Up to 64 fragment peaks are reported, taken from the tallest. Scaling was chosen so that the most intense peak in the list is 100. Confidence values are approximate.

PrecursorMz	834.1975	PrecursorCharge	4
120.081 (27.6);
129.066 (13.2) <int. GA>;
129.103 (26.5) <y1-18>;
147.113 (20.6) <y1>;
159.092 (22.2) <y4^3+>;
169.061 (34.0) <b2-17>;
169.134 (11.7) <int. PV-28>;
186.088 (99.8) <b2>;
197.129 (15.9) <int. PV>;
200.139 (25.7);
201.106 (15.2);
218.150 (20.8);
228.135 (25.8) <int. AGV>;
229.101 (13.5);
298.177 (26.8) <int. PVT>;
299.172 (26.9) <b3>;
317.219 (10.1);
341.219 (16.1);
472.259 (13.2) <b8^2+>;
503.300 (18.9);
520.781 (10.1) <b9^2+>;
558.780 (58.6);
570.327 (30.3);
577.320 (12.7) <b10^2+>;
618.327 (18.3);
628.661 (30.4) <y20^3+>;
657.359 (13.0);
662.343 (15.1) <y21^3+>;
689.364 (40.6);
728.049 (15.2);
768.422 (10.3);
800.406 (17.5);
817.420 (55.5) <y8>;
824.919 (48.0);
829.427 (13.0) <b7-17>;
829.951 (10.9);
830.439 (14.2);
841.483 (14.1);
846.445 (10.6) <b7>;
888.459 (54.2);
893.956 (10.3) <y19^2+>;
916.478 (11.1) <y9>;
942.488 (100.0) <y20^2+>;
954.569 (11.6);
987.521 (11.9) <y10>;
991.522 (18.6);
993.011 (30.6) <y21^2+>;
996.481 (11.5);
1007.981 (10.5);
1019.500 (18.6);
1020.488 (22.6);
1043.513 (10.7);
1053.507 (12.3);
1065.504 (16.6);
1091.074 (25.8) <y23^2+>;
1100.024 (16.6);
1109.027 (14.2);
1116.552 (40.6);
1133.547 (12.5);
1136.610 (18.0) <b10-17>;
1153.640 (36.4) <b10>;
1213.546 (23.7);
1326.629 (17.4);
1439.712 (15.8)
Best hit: QGLYDRLPPLPVTPGMEGAGVVVAVGEGVGDRK (90%)
Mods: none | Molecular formula: C147H241N41O45S | Calculated mass: 3332.7551 Da | Precursor error: +1.7 ppm | Explained intensity: 49% | From protein: Synaptic vesicle membrane protein VAT-1 homolog (Vat1, Q62465) | Location: 110-142 | Taxon: Mus musculus | Observed mass: 3332.761 Da | Order taken from the database: Q1-G2, Y4-L7, P11-V12, G15-V23, G26-V29, G30-R32
Likely interfering peptide: GQLSDDEKFLFVDKNFMNSPMAQADWVAK [z=4] - 218.150 -> y2 | 317.219 -> y3 | 503.300 -> y4 | 618.327 -> y5 | 689.364 -> y6 | 888.459 -> y8 | 1019.500 -> y9 | 1116.552 -> y10 | 1133.547 -> b10

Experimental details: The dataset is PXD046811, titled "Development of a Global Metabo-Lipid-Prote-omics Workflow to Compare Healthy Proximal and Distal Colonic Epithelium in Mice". The sample was obtained from Mus musculus. Digested with trypsin. These are HCD spectra acquired on Q Exactive HF-X.